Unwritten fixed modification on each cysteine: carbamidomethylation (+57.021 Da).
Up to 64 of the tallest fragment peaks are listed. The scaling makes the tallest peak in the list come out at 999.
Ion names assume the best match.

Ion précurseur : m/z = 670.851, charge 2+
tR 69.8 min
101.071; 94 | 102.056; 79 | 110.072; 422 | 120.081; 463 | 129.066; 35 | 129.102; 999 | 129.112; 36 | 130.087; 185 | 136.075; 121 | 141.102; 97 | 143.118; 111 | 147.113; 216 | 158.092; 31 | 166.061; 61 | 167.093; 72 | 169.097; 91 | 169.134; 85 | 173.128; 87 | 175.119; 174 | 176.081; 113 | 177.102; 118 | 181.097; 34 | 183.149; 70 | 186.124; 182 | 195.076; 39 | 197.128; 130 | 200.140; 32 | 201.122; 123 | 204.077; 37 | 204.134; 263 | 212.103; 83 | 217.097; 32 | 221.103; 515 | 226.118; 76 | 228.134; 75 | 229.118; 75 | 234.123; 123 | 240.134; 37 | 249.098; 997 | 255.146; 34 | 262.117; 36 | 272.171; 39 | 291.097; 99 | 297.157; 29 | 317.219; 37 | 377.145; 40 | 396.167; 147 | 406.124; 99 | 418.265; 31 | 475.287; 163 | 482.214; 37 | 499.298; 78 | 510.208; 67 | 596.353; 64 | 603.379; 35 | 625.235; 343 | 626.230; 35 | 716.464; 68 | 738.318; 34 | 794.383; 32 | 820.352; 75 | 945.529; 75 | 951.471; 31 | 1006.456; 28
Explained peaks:
  147.113 y1 +K
  204.134 y2 +G
  317.219 y3 +L
  418.265 y4 +T
  475.287 y5 +G
  603.379 y6 +K
  716.464 y7 +L
  945.529 y9 +ND
  249.098 b2 +[-17.0265]-QH
  396.167 b3 +F
  510.208 b4 +N
  625.235 b5 +D
  738.318 b6 +L
  129.102 y1-H2O
  130.087 y1-NH3
  186.124 y2-H2O
  221.103 a2
  482.214 a4
  201.122 int DL-CO
  229.118 int DL
  234.123 int FN-CO
  262.117 int FN
  377.145 int FND
  101.071 Q immonium
  110.072 H immonium
  120.081 F immonium
Match: [-17.0265]-QHFNDLKGTLGK
Confidence in the match: high, 99%
Modifications: cyclisation to pyroglutamate on the N-terminus
Backbone bonds with an ion: 10 of 11
Organism: Homo sapiens
Neutral mass: 1339.687 Da
Order taken from the database: Q1-H2

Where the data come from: The sample originates from Homo sapiens. Digestion: trypsin. These are HCD spectra.